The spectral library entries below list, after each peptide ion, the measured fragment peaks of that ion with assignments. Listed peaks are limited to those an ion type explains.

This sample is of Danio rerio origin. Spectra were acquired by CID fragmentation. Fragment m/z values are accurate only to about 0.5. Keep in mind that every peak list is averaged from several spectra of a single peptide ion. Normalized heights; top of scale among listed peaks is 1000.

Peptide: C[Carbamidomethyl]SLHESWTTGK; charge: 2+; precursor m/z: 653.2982
x=305.2 y=292 y3
x=361.2 y=437 b3
x=406.2 y=292 y4
x=498.2 y=333 b4
x=592.4 y=271 y5
x=627.4 y=604 b5
x=679.4 y=1000 y6
x=790.4 y=250 y7-H2O
x=808.4 y=854 y7
x=945.4 y=917 y8
Assignment confidence: almost certain, 99%

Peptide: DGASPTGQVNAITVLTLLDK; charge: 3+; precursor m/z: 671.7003
x=331.2 y=119 b4
x=375.2 y=132 y3
x=488.4 y=242 y4
x=499.8 y=218 b11 2+
x=556.4 y=318 b12 2+
x=589.4 y=593 y5
x=606.8 y=129 b13 2+
x=647.4 y=1000 b14-H2O 2+
x=656.4 y=181 b14 2+
x=665.8 y=477 p-H2O 3+
x=702.6 y=536 y6
x=703.4 y=252 y6 13C
x=713.0 y=254 b15 2+
x=763.4 y=360 b16 2+
x=801.6 y=213 y7
x=802.6 y=102 y7 13C
x=811.0 y=556 b17-H2O 2+
x=820.0 y=155 b17 2+
x=842.0 y=270 y16 2+
x=876.6 y=336 b18 2+
x=885.6 y=220 y17 2+ or y8-NH3
x=902.6 y=421 y8
x=903.6 y=239 y8 13C
x=1111.6 y=104 b12
Assignment confidence: almost certain, 99%